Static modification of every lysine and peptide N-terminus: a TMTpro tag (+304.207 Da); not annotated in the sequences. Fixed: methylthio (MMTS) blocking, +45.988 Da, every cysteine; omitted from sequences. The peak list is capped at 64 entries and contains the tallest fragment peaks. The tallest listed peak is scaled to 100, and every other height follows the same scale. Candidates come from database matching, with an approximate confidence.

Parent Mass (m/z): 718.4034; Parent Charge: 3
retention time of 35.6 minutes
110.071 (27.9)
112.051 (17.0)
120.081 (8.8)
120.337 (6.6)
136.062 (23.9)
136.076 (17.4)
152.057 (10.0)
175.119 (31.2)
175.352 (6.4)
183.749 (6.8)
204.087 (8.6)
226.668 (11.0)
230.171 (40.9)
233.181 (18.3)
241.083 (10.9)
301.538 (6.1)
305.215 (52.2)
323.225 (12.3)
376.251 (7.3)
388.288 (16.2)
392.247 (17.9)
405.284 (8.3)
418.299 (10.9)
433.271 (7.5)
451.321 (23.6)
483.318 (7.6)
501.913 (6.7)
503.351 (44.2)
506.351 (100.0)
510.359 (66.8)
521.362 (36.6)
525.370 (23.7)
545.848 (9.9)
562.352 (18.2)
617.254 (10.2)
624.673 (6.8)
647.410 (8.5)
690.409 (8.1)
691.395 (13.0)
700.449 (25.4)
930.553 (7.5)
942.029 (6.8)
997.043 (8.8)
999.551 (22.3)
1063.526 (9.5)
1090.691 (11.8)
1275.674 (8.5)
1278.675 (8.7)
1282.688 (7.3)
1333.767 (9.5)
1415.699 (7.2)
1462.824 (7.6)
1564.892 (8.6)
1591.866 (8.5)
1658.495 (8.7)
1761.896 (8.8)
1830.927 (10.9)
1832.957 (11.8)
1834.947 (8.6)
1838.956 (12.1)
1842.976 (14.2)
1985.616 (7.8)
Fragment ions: whole tag at 305.215, y1+ at 175.119, b3+ at 562.352, b1+ at 392.247, b4+ at 691.395, y6+ at 1090.691, y6++ at 545.848, y8+ at 1333.767, b7+ at 1063.526, y10+ at 1591.866, y9+ at 1462.824
Candidates:
* SVAEEQDLLKQER | 0.85
* other | 0.15
Modifications: only the fixed ones | Elemental formula: C80[13C]14H159N21[15N]4O31 | Calculated monoisotopic mass: 2152.1985 Da | Mass error: -4.7 ppm | Bond coverage: 6 of 12 | Source protein: Zinc finger protein 638 (ZNF638, Q14966) | Location: 1667-1679 | Organism: Homo sapiens | Precursor neutral mass: 2152.188 Da

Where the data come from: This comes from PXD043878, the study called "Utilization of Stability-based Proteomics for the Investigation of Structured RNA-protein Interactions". The biological material was derived from Homo sapiens. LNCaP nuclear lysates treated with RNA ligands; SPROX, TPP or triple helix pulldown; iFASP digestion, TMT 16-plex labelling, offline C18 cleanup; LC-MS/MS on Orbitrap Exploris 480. Peptides were generated by digestion with trypsin. MS2 spectra: HCD, acquired on Orbitrap Exploris 480.